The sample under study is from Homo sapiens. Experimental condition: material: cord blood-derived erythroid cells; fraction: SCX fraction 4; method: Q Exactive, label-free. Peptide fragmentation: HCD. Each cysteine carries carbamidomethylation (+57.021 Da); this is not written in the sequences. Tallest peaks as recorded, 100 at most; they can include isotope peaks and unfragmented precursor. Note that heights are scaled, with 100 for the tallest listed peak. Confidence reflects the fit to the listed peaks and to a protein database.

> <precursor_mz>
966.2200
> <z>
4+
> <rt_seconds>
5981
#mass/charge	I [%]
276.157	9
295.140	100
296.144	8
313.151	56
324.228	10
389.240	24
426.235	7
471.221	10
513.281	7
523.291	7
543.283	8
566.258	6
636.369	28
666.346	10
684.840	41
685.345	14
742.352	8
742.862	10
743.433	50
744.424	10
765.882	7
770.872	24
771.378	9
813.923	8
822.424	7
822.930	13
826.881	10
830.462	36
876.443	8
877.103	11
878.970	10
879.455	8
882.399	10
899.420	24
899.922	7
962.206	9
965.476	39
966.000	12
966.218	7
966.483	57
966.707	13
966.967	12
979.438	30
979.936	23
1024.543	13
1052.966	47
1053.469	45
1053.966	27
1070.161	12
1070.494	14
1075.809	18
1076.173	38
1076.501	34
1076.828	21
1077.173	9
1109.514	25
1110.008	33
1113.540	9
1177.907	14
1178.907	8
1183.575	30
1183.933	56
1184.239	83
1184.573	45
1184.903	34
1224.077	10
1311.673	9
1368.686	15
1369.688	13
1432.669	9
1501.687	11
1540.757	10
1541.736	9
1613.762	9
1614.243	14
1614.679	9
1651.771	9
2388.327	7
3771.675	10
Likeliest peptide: PSQPLLPQHSSLETQLFCEQGDGGTEGHSPSGILEK selected as M+1
Conf.: 90%
Close rivals: none in contention
Chemical formula: C165H258N46O59S | Calculated monoisotopic mass: 3859.8323 Da | Intensity explained: 54% | Backbone bonds with an ion: 19 of 35 | Protein match: Band 3 anion transport protein (SLC4A1, P02730) | Position in protein: 184-219
Matched peaks: {"276.157": "y2", "295.140": "b3-H2O", "296.144": "b3-H2O 13C", "313.151": "b3", "324.228": "int. PLL", "389.240": "y3", "426.235": "int. SQPL", "523.291": "b5", "543.283": "b10++", "636.369": "b6", "684.840": "y14++", "685.345": "y14++ 13C", "742.352": "y15++", "743.433": "y7", "770.872": "y16++", "771.378": "y16++ 13C", "813.923": "b15-NH3++", "822.424": "b15++", "822.930": "b15++ 13C", "830.462": "y8", "878.970": "b16++", "899.420": "y18++", "899.922": "y18++ 13C", "979.438": "y19++", "979.936": "y19++ 13C", "1024.543": "y10", "1052.966": "y20++", "1053.469": "y20++ 13C", "1053.966": "y20++ 13C2", "1109.514": "y21++", "1110.008": "y21++ 13C", "1113.540": "y31+++", "1183.575": "y33+++", "1224.077": "y23++", "1311.673": "y13", "1368.686": "y14", "1369.688": "y14 13C", "1540.757": "y16", "1651.771": "b31++"}